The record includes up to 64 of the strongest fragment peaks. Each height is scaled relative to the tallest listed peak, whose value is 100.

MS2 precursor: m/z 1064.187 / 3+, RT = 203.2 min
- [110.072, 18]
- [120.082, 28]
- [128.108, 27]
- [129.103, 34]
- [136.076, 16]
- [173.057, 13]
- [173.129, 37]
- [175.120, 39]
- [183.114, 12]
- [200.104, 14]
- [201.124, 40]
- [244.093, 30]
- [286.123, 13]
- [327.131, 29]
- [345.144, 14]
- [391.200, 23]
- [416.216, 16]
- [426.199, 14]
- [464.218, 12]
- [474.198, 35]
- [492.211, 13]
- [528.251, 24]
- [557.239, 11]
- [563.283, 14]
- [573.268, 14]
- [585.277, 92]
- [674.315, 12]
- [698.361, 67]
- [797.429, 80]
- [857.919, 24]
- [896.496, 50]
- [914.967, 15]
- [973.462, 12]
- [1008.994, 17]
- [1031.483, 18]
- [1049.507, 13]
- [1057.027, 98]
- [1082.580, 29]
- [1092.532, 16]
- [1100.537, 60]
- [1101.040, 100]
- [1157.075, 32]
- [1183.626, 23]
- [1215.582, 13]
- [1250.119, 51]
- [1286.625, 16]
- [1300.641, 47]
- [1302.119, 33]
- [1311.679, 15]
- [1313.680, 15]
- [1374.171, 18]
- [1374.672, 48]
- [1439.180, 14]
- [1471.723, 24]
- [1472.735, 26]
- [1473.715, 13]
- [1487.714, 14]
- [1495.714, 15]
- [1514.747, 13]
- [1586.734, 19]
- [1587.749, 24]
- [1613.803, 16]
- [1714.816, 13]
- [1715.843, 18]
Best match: VTN[+0.9840]GAFTGEISPGMIKDC[+57.0215]GATWVVLGHSER (confidence 0.99)
Chemical formula: C138H216N38O45S2 | Matched intensity: 74% | Bonds covered: 20 of 29 | Precursor neutral mass: 3189.539 Da
Labelled peaks:
| m/z | ion |
|---|---|
| 110.072 | imm(H) |
| 120.082 | imm(F) |
| 173.057 | int(N[+0.9840]G) |
| 173.129 | a2 |
| 175.120 | y1 |
| 183.114 | b2-H2O |
| 201.124 | b2 |
| 244.093 | int(N[+0.9840]GA) |
| 286.123 | int(PGM) |
| 345.144 | int(TN[+0.9840]GA) |
| 391.200 | y3 |
| 426.199 | b5-H2O |
| 528.251 | y4 |
| 573.268 | b6-H2O |
| 585.277 | y5 |
| 674.315 | b7-H2O |
| 698.361 | y6 |
| 797.429 | y7 |
| 857.919 | y15²⁺ |
| 896.496 | y8 |
| 973.462 | b10-H2O |
| 1057.027 | y19²⁺ |
| 1082.580 | y9 |
| 1100.537 | y20²⁺ |
| 1101.040 | y20²⁺+i |
| 1157.075 | y21²⁺ |
| 1183.626 | y10 |
| 1250.119 | y23²⁺ |
| 1300.641 | y24²⁺ |
| 1311.679 | y12 |
| 1374.171 | y25²⁺ |
| 1374.672 | y25²⁺+i |
| 1471.723 | y13 |
| 1472.735 | y13+i |
| 1495.714 | y28²⁺ |
| 1586.734 | y14 |
| 1587.749 | y14+i |
| 1714.816 | y15 |

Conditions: This one is from Homo sapiens. Sample conditions: material: cell line; strain: IOSE397. Protein cleavage by trypsin. These are HCD spectra.